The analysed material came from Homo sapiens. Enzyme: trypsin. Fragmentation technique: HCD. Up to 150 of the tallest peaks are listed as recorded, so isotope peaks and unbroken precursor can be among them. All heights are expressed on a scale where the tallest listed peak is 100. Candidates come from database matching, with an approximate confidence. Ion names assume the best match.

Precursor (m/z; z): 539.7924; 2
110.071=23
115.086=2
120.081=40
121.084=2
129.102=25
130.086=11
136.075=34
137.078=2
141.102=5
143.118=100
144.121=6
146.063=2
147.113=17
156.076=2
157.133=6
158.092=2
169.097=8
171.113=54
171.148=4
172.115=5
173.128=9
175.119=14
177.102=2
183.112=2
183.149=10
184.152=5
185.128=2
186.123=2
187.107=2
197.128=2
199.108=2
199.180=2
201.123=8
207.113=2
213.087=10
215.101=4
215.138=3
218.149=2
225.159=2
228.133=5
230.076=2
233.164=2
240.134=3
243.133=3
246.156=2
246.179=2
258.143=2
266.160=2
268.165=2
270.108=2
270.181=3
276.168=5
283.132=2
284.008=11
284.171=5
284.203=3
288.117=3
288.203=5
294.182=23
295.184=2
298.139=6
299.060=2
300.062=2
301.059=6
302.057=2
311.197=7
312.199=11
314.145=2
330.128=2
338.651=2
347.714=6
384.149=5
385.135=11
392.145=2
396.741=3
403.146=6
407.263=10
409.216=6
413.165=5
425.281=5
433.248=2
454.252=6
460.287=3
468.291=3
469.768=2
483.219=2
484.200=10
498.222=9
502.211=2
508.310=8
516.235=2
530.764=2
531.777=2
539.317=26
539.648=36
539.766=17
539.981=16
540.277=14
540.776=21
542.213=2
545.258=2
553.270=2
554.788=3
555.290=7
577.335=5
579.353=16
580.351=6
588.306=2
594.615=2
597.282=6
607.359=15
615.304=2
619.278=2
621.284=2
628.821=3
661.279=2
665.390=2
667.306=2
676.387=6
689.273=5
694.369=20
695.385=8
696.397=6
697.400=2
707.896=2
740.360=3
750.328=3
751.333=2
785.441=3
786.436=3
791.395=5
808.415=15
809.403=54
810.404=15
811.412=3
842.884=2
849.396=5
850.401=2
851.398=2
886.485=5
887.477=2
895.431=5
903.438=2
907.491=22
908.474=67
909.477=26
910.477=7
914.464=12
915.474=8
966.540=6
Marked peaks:
147.113 y1
294.182 y2
407.263 y3
508.310 y4
579.353 y5
694.369 y6
809.403 y7
908.474 y8
171.113 b2
270.181 b3
129.102 y1-H2O
130.086 y1-NH3
276.168 y2-H2O
791.395 y7-H2O
553.270 b6-H2O
914.464 b9-H2O
143.118 a2
187.107 internal VN[Deamidated]-CO
197.128 internal TI-H2O
215.101 internal VN[Deamidated]
215.138 internal TI
270.108 internal DAT-H2O
288.117 internal DAT
330.128 internal VN[Deamidated]D
403.146 internal N[Deamidated]DAT
120.081 imm(F)
121.084 imm(F) 13C
144.121 a2 13C
172.115 b2 13C
295.184 y2 13C
580.351 y5 13C
810.404 y7 13C
811.412 y7 13C2
909.477 y8 13C
910.477 y8 13C2
915.474 b9-H2O 13C
Candidates, best first: {"AVVN[Deamidated]DATIFK": "99%"}
Molecular formula: C49H79N11O16
Theoretical neutral mass: 1077.5706 Da
Precursor mass error: -0.4 ppm
Intensity explained: 47%
Species: Homo sapiens